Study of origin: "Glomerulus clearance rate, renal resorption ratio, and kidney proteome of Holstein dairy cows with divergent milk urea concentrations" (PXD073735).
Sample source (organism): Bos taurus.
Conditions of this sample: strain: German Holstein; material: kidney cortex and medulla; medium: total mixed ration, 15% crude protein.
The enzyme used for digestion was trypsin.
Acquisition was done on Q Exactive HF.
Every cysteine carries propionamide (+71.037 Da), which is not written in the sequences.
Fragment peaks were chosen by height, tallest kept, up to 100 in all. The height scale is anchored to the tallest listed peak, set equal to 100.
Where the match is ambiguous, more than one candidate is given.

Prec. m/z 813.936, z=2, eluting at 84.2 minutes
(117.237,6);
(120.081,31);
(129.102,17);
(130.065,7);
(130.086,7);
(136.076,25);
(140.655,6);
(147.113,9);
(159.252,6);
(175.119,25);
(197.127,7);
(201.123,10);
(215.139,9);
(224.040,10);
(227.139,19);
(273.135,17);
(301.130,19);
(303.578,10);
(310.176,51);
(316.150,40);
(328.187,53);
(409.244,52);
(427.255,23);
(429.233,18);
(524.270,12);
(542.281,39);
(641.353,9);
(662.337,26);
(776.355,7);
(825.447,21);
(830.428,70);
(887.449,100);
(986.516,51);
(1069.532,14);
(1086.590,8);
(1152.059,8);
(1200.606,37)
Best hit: (ac)-ALTVDVVGPAPWGFR, probability 0.99
Mods: acetylation on the N-terminus; Molecular formula: C77H115N19O20; Monoisotopic mass: 1625.8566 Da; Bonds covered: 9 of 14; From protein: PDZ and LIM domain protein 2 (PDLIM2, Q3T0C8); Protein positions: 2-16; Neutral mass: 1625.857 Da; Stretches of unproven order: A1-L2, P9-A10, P11-F14
Matched peaks:
175.119 → y1 +R
662.337 → y5
830.428 → y7 +PA
887.449 → y8 +G
986.516 → y9 +V
1200.606 → y11 +DV
227.139 → b2 +(ac)-AL
328.187 → b3 +T
427.255 → b4 +V
542.281 → b5 +D
641.353 → b6 +V
310.176 → b3-H2O
409.244 → b4-H2O
524.270 → b5-H2O
197.127 → int. LT-H2O
201.123 → int. TV
215.139 → int. LT
316.150 → int. TVD
429.233 → int. LTVD
120.081 → Imm-F